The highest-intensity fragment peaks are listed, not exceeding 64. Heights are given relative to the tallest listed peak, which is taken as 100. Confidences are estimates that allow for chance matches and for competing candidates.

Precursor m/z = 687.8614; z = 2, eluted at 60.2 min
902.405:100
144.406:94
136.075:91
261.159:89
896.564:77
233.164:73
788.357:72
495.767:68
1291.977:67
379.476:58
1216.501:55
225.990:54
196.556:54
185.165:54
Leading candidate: FLIVNAQQNDGR
ID confidence: fairly high, 90%
Chemical formula: C59H95N19O19; Share of listed intensity explained: 33%; Precursor neutral mass: 1373.708 Da; Stretches of unproven order: F1-L2, I3-V4, A6-R12
Labelled peaks:
a2	233.164
b2	261.159
y7	788.357
y8	902.405

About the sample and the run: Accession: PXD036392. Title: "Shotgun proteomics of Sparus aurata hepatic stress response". This one is from Sparus aurata. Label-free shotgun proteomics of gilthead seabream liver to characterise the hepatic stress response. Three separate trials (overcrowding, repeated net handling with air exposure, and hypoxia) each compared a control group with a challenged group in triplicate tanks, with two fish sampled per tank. Sample details: material: liver; trial: net handling; time: 45 days. Protease for the digest: trypsin. Spectra from Q Exactive.